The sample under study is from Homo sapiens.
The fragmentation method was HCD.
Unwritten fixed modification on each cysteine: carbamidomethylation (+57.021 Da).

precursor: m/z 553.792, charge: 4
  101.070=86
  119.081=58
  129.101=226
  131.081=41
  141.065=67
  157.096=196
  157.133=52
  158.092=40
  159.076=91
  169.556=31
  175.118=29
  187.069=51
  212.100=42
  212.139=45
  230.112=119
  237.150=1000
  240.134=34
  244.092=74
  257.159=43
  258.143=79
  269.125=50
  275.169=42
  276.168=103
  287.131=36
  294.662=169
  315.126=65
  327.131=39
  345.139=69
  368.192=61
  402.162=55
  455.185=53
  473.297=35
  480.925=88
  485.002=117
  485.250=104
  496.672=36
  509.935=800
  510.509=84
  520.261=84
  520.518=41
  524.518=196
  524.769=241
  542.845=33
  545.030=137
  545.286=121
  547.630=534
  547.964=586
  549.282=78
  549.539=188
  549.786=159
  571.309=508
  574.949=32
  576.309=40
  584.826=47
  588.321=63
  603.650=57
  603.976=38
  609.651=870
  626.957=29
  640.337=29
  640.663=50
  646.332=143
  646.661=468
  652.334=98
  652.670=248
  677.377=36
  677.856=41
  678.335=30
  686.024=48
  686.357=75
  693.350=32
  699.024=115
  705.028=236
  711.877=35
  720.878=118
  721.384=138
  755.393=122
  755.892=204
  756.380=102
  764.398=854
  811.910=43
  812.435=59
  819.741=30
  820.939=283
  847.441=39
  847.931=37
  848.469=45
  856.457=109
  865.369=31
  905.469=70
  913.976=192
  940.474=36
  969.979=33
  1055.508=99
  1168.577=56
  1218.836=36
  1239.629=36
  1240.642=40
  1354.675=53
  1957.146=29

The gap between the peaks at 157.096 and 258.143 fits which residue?
Measured gap 101.047 versus residue mass 101.048: a match to threonine (T).

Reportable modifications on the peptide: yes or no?
No reportable modification.

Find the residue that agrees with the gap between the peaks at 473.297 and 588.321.
Subtraction gives 115.024, which matches the residue mass of aspartate (D) (115.027).

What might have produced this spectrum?
VGTQDAISSANPRVIDDARAR (near certain)

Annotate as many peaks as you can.
imm. Q (101.070) | a2 (129.101) | internal GT-CO (131.081) | internal GT-H2O (141.065) | b2 (157.096) | y1-NH3 (158.092) | internal GT (159.076) | y1 (175.118) | internal DA (187.069) | internal NP (212.100) | internal TQ (230.112) | y4++ (237.150) | b3-H2O (240.134) | internal QD (244.092) | b3 (258.143) | internal GTQ-H2O (269.125) | internal GTQ (287.131) | y5++ (294.662) | internal QDA (315.126) | internal TQD-H2O (327.131) | internal TQD (345.139) | b4-H2O (368.192) | internal GTQD (402.162) | y4 (473.297) | y13+++ (480.925) | y14+++ (509.935) | y15+++ (547.630) | y15+++ isotope (547.964) | precursor-H2O++++ (549.282) | precursor-NH3++++ (549.539) | precursor-NH3++++ isotope (549.786) | y16+++ (571.309) | y10-NH3++ (576.309) | y10++ (584.826) | y5 (588.321) | y17+++ (609.651) | y18+++ (652.334) | y12++ (677.377) | y19+++ (686.024) | y19+++ isotope (686.357) | y20+++ (705.028) | y13-H2O++ (711.877) | y13++ (720.878) | y13++ isotope (721.384) | b15++ (755.393) | y14-NH3++ (755.892) | y14++ (764.398) | y15-NH3++ (812.435) | y15++ (820.939) | y16-H2O++ (847.441) | y16++ (856.457) | y17-NH3++ (905.469) | y17++ (913.976)

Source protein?
Arf-GAP with GTPase, ANK repeat and PH domain-containing protein 1 (AGAP1, Q9UPQ3), residues 176 to 196.

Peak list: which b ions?
b2, b3 and b15.